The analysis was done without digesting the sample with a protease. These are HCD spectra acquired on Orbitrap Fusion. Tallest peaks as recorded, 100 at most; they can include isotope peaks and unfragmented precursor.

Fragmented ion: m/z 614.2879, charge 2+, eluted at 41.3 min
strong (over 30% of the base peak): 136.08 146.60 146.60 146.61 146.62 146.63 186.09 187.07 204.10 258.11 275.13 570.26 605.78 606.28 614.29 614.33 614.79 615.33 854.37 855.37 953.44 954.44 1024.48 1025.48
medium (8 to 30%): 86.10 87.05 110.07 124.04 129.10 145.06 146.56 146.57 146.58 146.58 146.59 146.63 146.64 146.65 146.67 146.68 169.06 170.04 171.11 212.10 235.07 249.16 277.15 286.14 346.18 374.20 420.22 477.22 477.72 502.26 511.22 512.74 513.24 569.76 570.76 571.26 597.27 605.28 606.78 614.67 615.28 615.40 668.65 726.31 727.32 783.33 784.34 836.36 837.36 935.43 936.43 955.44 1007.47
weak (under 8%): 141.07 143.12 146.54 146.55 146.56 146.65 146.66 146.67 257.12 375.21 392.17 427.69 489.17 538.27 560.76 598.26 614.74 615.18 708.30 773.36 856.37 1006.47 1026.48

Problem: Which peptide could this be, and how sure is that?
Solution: YLSM[Oxidation]SQGAVANA
Reliability: 99%

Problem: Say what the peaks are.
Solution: [(204.10, "y2"), (275.13, "y3"), (374.20, "y4"), (502.26, "y6"), (277.15, "b2"), (511.22, "b4"), (598.26, "b5"), (726.31, "b6"), (783.33, "b7"), (854.37, "b8"), (953.44, "b9"), (1024.48, "b10"), (186.09, "y2-H2O"), (187.07, "y2-NH3"), (257.12, "y3-H2O"), (258.11, "y3-NH3"), (346.18, "b3-H2O"), (708.30, "b6-H2O"), (836.36, "b8-H2O"), (935.43, "b9-H2O"), (1006.47, "b10-H2O"), (249.16, "a2"), (570.26, "a5"), (605.28, "prec-H2O++"), (605.78, "prec-NH3++"), (614.29, "prec++"), (86.10, "L/I immonium"), (87.05, "N immonium"), (136.08, "Y immonium"), (375.21, "y4 M+1"), (606.28, "prec-NH3++ M+1"), (606.78, "prec-NH3++ M+2"), (727.32, "b6 M+1"), (784.34, "b7 M+1"), (837.36, "b8-H2O M+1"), (855.37, "b8 M+1"), (856.37, "b8 M+2"), (936.43, "b9-H2O M+1"), (954.44, "b9 M+1"), (955.44, "b9 M+2"), (1007.47, "b10-H2O M+1"), (1025.48, "b10 M+1"), (1026.48, "b10 M+2")]

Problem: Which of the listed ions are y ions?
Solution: y2, y3, y4 and y6.